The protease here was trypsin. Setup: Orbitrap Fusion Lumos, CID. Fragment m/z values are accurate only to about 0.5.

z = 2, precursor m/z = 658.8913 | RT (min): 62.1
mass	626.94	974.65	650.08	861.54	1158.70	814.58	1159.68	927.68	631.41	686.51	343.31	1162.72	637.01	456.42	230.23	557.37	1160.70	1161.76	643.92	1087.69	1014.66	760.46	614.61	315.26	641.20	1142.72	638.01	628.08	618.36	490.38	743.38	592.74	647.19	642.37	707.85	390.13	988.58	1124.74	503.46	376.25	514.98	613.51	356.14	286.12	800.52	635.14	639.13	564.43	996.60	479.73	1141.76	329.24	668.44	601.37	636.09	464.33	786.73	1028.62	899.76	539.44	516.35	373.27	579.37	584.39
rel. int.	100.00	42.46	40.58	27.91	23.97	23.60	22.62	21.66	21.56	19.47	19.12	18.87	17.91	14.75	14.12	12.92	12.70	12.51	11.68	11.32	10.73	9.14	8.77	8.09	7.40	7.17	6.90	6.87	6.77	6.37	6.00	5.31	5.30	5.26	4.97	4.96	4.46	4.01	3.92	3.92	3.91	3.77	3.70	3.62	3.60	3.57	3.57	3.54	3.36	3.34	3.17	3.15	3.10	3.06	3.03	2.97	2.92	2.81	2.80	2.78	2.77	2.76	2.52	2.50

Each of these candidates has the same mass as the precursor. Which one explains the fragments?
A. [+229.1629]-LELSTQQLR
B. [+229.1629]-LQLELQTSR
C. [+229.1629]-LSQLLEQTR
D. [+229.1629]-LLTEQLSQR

Candidate D, [+229.1629]-LLTEQLSQR. In terms of matched b and y ions, the counts are 3 for A, 4 for B, 3 for C and 14 for D.

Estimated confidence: almost certain, 99%
Labelled peaks: a1 (315.26), b1 (343.31), y3-NH3 (373.27), y3 (390.13), b2 (456.42), y4 (503.46), b3-H2O (539.44), b3 (557.37), y5-H2O (613.51), y5 (631.41), precursor-H2O²⁺ (650.08), b4-H2O (668.44), b4 (686.51), y6-NH3 (743.38), y6 (760.46), b5 (814.58), y7 (861.54), b6 (927.68), y8 (974.65), b7-H2O (996.60), b7 (1014.66), b8-H2O (1124.74), b8 (1142.72)